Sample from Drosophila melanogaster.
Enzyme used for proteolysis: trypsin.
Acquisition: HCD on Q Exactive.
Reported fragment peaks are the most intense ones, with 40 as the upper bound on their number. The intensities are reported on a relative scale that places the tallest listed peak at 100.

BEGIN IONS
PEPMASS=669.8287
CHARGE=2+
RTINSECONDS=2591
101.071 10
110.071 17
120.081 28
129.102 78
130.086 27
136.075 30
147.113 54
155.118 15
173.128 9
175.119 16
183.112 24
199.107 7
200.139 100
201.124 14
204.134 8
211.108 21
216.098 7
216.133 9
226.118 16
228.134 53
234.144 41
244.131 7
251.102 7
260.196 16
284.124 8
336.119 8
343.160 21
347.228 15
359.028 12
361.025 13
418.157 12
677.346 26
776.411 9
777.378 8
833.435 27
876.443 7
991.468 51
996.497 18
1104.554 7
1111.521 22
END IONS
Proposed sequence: NLDYGVSNTDIK (99%)
Modified residues: none | Chemical formula: C57H91N15O22 | Calculated mass: 1337.6463 Da | Share of listed intensity explained: 63% | Cleavages seen: 7 of 11 | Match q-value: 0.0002 | Protein match: LD24793p (Ref1, Q9V3E7) | Protein's organism: Drosophila melanogaster
Fragment ions: 200.139 is a2, 129.102 is y1-H2O, 147.113 is y1, 228.134 is b2, 136.075 is imm. Y, 130.086 is y1-NH3, 833.435 is y8, 677.346 is y6, 1111.521 is y10, 343.160 is b3, 211.108 is b2-NH3, 996.497 is y9, 260.196 is y2, 226.118 is internal-GVS-H2O, 418.157 is internal-SNTD, 776.411 is y7, 336.119 is internal-DYG, 244.131 is internal-GVS, 216.098 is internal-NT